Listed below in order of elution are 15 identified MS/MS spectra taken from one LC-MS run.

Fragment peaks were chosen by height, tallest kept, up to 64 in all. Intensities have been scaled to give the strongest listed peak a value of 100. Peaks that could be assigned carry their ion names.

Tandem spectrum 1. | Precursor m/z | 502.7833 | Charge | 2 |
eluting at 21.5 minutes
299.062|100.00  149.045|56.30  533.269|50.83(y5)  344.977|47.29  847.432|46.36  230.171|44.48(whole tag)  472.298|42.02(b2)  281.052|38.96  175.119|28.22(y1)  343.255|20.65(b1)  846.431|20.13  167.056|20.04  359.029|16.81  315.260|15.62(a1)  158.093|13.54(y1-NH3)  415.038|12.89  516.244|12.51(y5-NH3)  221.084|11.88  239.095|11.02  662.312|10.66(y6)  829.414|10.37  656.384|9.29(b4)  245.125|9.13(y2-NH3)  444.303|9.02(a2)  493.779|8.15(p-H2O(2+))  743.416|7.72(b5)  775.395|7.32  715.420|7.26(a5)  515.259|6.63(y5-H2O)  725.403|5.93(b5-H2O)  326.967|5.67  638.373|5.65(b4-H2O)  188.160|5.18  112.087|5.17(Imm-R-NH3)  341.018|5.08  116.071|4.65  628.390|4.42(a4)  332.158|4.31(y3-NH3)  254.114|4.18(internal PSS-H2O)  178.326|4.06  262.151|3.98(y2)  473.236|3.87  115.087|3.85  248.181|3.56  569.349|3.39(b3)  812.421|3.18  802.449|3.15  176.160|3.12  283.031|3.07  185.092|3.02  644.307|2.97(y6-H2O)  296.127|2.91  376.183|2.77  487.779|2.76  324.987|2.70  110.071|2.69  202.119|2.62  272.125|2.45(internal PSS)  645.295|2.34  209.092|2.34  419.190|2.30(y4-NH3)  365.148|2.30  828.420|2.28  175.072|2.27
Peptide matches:
1. (tmt)-IEPSSSR | secure

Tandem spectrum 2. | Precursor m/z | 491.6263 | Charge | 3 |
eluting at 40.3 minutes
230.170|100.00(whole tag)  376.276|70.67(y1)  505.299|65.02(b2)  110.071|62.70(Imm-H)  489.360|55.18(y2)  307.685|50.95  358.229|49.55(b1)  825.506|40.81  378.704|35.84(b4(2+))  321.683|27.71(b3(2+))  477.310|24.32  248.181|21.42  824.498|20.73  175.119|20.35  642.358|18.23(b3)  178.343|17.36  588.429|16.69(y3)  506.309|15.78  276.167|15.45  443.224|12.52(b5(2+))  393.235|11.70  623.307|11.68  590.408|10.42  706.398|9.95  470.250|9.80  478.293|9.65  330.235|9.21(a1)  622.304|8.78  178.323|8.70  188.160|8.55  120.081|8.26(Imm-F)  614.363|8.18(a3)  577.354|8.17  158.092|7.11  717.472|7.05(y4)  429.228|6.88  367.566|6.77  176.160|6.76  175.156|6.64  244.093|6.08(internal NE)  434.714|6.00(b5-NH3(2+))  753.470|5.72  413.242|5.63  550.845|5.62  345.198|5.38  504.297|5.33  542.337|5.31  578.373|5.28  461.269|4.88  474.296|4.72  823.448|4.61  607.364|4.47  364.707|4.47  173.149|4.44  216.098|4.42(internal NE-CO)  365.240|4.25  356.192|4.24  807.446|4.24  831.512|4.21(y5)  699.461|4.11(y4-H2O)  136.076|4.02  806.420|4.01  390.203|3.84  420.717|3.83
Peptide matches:
1. (tmt)-QFHNEVLK(tmt) | secure

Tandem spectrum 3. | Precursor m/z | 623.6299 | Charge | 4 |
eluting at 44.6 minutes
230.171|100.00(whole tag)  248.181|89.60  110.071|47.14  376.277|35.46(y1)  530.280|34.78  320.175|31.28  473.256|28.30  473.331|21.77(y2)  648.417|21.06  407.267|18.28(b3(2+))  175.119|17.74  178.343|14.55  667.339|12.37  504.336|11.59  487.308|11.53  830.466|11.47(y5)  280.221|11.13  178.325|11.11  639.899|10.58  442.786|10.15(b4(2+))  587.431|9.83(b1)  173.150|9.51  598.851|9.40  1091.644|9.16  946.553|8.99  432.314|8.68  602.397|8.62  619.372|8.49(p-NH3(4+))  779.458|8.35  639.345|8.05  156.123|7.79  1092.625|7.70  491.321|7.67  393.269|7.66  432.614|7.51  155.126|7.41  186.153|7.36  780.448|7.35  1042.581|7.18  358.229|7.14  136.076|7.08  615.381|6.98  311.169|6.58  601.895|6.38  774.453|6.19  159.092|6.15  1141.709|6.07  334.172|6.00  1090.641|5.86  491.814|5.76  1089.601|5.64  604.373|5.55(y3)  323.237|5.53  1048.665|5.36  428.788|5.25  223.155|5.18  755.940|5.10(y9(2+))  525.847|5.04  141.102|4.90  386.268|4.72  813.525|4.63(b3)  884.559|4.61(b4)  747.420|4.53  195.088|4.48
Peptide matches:
1. (tmt)-K(tmt)PEAPPPK(tmt)EPEMPK(tmt) | probable

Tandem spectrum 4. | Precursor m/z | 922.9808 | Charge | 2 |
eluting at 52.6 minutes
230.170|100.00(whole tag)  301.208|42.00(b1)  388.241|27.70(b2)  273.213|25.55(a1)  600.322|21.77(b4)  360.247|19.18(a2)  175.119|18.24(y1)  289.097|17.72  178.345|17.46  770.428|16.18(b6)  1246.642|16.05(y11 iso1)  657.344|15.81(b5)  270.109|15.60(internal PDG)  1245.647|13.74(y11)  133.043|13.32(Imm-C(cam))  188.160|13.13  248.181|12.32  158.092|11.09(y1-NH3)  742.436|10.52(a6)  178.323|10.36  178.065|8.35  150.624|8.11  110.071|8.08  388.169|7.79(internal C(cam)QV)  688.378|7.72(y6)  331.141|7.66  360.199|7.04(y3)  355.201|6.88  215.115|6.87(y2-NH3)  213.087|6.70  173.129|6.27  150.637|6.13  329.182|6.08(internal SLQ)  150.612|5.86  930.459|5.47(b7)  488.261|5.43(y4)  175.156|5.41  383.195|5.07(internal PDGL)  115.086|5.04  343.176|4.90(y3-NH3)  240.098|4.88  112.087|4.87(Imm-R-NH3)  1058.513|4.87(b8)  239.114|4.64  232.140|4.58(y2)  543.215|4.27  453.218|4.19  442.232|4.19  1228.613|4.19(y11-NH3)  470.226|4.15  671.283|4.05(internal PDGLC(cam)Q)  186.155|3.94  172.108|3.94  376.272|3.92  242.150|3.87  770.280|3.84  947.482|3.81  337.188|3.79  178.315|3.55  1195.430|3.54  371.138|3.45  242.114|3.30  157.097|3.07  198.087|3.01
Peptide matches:
1. (tmt)-ASPDGLC(cam)QVSLQQGR | secure

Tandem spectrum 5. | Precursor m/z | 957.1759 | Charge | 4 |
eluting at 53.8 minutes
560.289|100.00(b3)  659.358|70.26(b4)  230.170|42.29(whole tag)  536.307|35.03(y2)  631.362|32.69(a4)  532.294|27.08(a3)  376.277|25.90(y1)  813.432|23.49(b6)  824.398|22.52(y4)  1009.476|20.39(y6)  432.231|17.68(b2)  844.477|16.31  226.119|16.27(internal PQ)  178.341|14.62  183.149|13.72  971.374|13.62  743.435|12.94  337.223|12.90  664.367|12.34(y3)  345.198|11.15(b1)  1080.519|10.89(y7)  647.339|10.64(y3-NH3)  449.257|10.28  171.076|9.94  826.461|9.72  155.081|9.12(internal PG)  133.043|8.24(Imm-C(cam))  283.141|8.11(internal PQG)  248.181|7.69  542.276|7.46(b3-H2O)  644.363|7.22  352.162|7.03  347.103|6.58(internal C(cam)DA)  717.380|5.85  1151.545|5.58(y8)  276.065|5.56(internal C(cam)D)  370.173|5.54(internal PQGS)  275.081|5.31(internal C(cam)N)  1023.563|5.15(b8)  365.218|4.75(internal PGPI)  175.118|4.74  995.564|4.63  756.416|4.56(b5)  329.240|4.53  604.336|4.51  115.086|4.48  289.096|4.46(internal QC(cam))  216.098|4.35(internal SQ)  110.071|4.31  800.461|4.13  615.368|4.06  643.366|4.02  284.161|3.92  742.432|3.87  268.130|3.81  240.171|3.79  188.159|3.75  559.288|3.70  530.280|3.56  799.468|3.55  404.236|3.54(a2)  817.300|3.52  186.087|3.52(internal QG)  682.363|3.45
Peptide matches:
1. (tmt)-DSQVPGPIGC(cam)NC(cam)DPQGSVSSQC(cam)DAAGQC(cam)QC(cam)K(tmt) | probable

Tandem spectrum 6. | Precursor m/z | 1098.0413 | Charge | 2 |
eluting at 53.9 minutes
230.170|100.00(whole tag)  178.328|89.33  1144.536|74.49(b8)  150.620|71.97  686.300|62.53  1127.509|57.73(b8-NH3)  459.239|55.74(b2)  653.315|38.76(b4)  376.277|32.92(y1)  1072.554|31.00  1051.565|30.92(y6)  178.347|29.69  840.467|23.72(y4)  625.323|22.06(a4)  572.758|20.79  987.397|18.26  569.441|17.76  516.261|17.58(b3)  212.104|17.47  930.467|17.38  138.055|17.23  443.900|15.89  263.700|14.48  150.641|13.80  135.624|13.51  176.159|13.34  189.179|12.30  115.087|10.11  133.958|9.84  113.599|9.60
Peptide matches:
1. (tmt)-NDGHYRGDPNWFMK(tmt) | probable

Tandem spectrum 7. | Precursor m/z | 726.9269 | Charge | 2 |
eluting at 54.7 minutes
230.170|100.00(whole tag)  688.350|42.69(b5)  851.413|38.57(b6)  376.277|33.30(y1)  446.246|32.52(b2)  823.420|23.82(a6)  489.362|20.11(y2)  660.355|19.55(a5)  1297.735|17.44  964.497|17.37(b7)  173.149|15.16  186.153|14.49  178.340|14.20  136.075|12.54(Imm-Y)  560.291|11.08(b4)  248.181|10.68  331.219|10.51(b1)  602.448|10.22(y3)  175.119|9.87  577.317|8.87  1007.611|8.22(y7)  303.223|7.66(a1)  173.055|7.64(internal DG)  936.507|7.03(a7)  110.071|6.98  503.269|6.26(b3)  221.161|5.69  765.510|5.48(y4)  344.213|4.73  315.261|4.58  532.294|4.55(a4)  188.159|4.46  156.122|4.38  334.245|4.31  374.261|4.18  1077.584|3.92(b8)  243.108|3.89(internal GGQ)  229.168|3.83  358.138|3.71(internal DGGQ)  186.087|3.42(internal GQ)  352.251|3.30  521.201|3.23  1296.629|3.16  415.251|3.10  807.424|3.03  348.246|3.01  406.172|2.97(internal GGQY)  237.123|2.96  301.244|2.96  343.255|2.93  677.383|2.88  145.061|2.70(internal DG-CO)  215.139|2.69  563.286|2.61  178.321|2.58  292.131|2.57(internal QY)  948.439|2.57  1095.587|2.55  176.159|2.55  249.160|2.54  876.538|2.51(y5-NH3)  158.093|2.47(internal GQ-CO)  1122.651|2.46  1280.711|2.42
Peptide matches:
1. (tmt)-TDGGQYILK(tmt) | secure

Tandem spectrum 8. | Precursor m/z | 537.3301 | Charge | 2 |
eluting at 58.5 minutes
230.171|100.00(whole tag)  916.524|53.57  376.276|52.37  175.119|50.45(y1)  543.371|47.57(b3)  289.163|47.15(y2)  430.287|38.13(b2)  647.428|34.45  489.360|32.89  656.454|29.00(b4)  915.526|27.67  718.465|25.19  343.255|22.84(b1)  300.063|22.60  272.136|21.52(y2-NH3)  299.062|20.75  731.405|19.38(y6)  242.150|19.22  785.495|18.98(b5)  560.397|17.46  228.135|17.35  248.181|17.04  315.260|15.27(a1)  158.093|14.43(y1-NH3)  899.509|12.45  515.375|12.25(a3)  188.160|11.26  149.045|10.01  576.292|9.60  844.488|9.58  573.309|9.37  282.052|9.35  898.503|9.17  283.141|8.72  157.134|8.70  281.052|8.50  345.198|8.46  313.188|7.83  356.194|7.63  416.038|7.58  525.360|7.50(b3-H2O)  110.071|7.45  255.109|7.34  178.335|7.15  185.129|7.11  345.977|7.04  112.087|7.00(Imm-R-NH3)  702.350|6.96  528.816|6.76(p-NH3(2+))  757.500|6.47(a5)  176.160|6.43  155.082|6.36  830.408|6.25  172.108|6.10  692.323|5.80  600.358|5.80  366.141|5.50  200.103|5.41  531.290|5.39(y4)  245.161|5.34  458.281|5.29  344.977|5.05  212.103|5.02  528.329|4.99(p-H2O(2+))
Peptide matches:
1. (tmt)-LSILENR | secure

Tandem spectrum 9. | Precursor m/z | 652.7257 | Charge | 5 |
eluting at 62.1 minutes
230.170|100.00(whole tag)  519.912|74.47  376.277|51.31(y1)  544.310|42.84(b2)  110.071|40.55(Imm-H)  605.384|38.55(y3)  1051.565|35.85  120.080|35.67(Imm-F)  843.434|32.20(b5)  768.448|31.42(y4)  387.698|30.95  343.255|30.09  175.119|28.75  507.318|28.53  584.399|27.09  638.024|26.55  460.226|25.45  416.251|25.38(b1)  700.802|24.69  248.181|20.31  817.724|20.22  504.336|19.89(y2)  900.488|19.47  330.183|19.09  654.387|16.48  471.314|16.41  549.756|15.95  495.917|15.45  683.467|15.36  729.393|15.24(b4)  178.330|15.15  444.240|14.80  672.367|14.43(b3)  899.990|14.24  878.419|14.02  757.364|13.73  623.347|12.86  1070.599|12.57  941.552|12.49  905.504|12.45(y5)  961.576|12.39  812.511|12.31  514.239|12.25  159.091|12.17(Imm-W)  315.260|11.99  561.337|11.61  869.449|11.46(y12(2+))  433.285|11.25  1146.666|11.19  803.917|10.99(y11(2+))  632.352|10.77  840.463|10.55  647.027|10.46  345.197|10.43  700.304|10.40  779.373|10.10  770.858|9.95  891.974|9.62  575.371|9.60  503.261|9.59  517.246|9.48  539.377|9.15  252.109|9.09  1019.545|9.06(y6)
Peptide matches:
1. (tmt)-WQQGNVFSC(cam)SVMHEALHNHYTQK(tmt) | secure
Likely co-fragmented peptide: (tmt)-IQLVEEELDRAQER, 3+, precursor 653.03. Ions: y1 175.119, b2 471.314, y4 503.261, b3 584.399, b4 683.467, b5 812.511, b6 941.552, b7 1070.599

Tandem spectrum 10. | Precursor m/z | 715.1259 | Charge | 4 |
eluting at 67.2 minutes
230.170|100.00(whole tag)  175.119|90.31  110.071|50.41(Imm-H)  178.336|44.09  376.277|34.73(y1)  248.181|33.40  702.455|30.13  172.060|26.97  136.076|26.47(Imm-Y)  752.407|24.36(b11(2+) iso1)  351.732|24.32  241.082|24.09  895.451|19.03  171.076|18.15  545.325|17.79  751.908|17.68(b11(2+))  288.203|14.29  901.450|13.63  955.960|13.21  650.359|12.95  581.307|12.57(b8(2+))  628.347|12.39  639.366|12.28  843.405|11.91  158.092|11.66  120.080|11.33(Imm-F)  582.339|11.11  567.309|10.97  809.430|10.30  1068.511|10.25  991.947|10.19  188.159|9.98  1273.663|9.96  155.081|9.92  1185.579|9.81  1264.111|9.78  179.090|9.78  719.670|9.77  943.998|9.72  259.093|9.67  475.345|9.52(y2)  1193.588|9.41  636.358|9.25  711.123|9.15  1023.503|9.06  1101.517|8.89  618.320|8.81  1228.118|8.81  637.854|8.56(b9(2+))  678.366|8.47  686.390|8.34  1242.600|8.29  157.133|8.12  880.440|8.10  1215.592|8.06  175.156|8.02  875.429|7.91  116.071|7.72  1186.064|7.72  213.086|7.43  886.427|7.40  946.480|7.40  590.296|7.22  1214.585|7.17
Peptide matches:
1. (tmt)-GEVVRDFEIIDNHDYSYTVK(tmt) | probable

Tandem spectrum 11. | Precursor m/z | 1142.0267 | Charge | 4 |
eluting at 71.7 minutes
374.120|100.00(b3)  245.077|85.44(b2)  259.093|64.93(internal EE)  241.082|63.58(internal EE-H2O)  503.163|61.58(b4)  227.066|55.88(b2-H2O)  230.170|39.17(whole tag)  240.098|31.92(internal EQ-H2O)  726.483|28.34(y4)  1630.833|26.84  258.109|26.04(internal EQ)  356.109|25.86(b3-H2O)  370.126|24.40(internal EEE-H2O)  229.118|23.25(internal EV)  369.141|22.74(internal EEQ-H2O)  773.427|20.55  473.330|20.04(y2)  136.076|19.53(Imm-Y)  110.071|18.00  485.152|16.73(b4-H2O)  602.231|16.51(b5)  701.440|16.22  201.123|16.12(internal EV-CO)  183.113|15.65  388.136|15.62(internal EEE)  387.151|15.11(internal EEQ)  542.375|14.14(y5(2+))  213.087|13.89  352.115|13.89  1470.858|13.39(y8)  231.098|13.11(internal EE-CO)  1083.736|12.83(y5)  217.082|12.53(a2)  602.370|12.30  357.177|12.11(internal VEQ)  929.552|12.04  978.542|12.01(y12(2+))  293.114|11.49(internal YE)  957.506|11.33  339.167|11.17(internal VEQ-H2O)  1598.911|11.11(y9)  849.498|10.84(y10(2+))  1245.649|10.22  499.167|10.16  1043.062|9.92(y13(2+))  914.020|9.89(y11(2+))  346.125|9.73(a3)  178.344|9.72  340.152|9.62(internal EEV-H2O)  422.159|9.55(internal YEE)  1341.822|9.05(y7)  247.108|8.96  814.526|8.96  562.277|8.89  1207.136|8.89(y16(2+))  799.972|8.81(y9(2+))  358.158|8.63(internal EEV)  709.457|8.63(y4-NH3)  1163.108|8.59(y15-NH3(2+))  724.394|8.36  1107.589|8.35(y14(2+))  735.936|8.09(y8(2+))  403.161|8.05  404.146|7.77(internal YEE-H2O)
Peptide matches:
1. (ac)-SDEEVEQVEEQYEEEEEAQEEEEVQEEEK(tmt)PRPK(tmt) | secure

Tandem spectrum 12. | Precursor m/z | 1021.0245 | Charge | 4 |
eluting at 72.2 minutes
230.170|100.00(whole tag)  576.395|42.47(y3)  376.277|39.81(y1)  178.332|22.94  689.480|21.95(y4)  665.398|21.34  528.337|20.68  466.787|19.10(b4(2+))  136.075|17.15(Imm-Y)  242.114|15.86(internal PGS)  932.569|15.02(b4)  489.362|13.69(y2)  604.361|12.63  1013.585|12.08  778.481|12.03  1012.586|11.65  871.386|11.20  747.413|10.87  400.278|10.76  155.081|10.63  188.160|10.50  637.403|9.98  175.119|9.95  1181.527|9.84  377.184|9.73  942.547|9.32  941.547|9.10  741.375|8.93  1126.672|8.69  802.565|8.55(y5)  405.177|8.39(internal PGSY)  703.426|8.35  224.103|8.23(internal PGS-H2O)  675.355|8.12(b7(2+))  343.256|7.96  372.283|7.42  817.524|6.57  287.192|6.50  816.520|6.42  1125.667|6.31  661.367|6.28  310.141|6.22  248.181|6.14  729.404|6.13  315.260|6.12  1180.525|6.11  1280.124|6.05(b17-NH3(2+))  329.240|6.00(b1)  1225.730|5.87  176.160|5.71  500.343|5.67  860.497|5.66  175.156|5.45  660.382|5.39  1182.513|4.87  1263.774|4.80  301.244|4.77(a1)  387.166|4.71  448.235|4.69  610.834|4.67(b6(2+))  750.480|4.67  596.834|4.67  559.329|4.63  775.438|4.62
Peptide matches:
1. (tmt)-VK(tmt)MDC(cam)QEC(cam)PEGYRVTYTPMAPGSYLISIK(tmt) | probable

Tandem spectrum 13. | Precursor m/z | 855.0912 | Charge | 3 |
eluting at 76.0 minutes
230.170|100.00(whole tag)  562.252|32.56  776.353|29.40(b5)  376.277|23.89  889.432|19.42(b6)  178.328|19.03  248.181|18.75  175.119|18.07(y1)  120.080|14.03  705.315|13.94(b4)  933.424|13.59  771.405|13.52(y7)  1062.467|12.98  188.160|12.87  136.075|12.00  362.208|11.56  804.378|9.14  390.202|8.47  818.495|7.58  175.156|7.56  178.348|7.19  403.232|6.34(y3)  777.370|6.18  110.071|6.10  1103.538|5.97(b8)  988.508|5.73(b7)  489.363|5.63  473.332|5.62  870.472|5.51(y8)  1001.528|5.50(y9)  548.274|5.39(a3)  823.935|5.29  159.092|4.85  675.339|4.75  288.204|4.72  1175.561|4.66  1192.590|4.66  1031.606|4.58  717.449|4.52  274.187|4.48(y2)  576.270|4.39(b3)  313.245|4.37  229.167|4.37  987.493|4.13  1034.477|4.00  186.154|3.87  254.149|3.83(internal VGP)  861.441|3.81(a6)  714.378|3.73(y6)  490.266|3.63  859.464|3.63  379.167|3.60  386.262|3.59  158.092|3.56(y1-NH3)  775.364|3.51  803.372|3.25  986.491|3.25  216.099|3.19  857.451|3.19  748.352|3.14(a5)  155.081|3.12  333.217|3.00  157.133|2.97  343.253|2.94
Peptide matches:
1. (tmt)-EGC(cam)EAIVDTGTSLMVGPVDEVR | secure
Likely co-fragmented peptide: (tmt)-C(cam)GDLEEELK(tmt)NVTNNLK(tmt), 3+, precursor 855.14. Ions: y1 376.277, y2 489.363, b3 562.252, b4 675.339, y4 717.449, b5 804.378, y5 818.495, b6 933.424, y7 1031.606, b7 1062.467, b8 1175.561

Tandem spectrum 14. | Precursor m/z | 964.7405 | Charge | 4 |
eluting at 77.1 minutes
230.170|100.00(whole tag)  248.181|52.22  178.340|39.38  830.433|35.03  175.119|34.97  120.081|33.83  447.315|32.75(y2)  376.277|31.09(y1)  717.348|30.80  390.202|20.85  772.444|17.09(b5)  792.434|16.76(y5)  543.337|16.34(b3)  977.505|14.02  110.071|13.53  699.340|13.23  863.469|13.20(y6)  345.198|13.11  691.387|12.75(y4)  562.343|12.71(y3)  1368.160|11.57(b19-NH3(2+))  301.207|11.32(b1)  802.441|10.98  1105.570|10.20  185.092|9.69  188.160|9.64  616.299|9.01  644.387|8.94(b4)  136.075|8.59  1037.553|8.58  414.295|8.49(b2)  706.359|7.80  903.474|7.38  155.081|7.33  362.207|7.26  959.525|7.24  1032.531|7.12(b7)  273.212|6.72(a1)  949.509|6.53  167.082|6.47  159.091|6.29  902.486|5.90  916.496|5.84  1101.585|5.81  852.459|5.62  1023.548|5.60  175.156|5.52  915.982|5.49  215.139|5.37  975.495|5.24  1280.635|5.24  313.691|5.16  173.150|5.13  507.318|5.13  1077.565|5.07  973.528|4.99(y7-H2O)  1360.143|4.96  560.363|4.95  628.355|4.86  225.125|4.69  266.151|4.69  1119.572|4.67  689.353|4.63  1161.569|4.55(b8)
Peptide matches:
1. (tmt)-ALETQMEEM(ox)K(tmt)TQLEELEDELQATEDAK(tmt) | secure

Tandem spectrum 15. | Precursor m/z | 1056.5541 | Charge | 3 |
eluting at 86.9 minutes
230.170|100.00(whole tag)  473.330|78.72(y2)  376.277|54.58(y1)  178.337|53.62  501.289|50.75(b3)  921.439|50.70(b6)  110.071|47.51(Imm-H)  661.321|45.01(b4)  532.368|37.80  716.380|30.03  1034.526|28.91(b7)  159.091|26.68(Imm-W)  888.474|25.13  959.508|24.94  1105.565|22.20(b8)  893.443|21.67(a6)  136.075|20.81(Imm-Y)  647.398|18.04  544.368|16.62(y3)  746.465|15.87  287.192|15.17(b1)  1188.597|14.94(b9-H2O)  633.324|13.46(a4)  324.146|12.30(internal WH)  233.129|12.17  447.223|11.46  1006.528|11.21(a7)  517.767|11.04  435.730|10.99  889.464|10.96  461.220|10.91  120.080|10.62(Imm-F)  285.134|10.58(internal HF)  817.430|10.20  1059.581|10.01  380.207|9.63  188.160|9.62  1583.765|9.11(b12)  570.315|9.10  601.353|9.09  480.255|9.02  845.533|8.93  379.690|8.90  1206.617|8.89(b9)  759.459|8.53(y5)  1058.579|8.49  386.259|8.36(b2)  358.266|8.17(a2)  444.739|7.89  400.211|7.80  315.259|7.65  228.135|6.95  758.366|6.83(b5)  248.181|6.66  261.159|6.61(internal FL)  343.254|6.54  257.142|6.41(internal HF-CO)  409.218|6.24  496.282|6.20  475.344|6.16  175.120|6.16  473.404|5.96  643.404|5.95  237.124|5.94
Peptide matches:
1. (tmt)-GVDC(cam)PYLATYVDWHFLLESQAPK(tmt) | probable

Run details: Sample from Homo sapiens. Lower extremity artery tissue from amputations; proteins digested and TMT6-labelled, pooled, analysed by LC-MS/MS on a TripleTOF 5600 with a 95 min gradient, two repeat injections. Sample details: material: lower extremity artery. Cleaved with trypsin. These are HCD spectra acquired on TripleTOF 5600.